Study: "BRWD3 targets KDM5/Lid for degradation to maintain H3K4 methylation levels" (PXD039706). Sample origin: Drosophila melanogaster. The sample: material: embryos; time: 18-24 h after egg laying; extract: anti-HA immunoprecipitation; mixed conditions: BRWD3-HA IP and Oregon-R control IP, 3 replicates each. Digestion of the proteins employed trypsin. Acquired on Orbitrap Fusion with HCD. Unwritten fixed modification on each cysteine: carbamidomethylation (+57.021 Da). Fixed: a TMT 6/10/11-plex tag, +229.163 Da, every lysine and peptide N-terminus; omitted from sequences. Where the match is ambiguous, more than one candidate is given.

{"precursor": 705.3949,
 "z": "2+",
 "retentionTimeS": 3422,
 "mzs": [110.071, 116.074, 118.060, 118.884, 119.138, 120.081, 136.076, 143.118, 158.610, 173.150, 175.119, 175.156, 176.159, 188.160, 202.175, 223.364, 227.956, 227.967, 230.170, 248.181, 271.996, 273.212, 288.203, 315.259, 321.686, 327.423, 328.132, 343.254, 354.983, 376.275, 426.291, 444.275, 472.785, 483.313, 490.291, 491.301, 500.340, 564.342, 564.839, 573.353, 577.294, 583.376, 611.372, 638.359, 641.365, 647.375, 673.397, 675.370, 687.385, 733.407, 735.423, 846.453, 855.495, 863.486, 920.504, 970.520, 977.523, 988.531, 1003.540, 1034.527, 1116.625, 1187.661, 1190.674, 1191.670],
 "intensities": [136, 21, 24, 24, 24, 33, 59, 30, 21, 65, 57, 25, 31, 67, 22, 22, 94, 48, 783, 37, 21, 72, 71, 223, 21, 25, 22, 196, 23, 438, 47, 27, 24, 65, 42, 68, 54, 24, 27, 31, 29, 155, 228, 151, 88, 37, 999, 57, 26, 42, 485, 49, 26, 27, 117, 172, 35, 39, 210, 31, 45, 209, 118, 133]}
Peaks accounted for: y1 +K (376.275) | y2 +D (491.301) | y4 +PF (735.423) | y5 +Q (863.486) | y6 +G (920.504) | b1 +L (343.254) | b2 +M(ox) (490.291) | b4 +GQ (675.370) | b7 +PFD (1034.527) | y5-NH3 (846.453) | y7-CH4SO (1003.540) | b2-CH4SO (426.291) | b3-CH4SO (483.313) | b4-CH4SO (611.372) | b6-CH4SO (855.495) | b7-CH4SO (970.520) | a1 (315.259) | a4 (647.375) | p-CH4SO^2+ (673.397) | immonium F (120.081) | cleaved tag (230.170)
Putative peptide: LM(ox)GQPFDK
How sure: 99%
PTMs: oxidation on M2
Calculated mass: 1408.7790 Da
Precursor mass error: -2.7 ppm
Cleavages seen: 6 of 7
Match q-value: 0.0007
Neutral mass: 1408.775 Da